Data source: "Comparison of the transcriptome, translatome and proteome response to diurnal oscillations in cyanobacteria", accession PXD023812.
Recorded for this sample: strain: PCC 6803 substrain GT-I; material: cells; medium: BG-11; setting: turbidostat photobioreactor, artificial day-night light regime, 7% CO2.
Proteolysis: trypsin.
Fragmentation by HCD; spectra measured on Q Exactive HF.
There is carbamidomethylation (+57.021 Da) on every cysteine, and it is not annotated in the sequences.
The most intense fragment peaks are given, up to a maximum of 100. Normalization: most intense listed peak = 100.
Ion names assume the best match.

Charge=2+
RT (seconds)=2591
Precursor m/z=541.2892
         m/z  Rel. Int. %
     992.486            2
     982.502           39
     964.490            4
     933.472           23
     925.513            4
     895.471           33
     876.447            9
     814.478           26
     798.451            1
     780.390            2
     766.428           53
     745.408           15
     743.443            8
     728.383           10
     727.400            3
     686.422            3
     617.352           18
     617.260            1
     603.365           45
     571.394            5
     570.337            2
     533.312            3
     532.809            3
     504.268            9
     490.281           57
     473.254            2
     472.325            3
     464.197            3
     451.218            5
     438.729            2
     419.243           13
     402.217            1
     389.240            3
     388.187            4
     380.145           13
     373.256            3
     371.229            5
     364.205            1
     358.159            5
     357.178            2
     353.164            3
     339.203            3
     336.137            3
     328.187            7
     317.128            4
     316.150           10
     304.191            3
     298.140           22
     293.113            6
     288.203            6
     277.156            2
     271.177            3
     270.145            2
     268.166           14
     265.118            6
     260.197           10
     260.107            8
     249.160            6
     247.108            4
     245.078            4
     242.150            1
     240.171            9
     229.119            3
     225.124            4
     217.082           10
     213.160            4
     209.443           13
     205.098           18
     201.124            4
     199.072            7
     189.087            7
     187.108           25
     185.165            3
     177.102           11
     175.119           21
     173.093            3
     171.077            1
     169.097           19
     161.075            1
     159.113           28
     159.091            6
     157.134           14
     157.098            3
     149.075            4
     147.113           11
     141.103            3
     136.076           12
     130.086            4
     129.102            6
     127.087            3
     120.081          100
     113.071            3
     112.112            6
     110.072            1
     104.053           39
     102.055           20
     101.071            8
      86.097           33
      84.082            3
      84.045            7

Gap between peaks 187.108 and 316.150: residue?
Observed difference: 129.042. Matching residue: glutamate (E). Residue mass: 129.043.

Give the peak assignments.
175.119 is y1 +R | 288.203 is y2 +L | 419.243 is y3 +M | 490.281 is y4 +A | 603.365 is y5 +I | 766.428 is y6 +Y | 895.471 is y7 +E | 982.502 is y8 +S | 187.108 is b2 +VS | 316.150 is b3 +E | 271.177 is y2-NH3 | 402.217 is y3-NH3 | 473.254 is y4-NH3 | 964.490 is y8-H2O | 169.097 is b2-H2O | 298.140 is b3-H2O | 159.113 is a2 | 189.087 is internal SE-CO | 199.072 is internal SE-H2O | 217.082 is internal SE | 249.160 is internal YI-CO | 265.118 is internal EY-CO | 277.156 is internal YI | 293.113 is internal EY | 380.145 is internal SEY | 84.045 is Imm-E-H2O | 86.097 is Imm-L/I | 102.055 is Imm-E | 104.053 is Imm-M | 136.076 is Imm-Y

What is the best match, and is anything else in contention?
VSEYIAMLR
Confidence in the match: 0.99
Lower-ranked matches: n/a
Looks chimeric with: FGMQIDELK/2 at m/z 540.77, with 147.113 is y1 | 205.098 is b2 | 260.197 is y2 | 336.137 is b3 | 389.240 is y3 | 464.197 is b4 | 504.268 is y4 | 617.352 is y5 | 745.408 is y6 | 876.447 is y7 | 933.472 is y8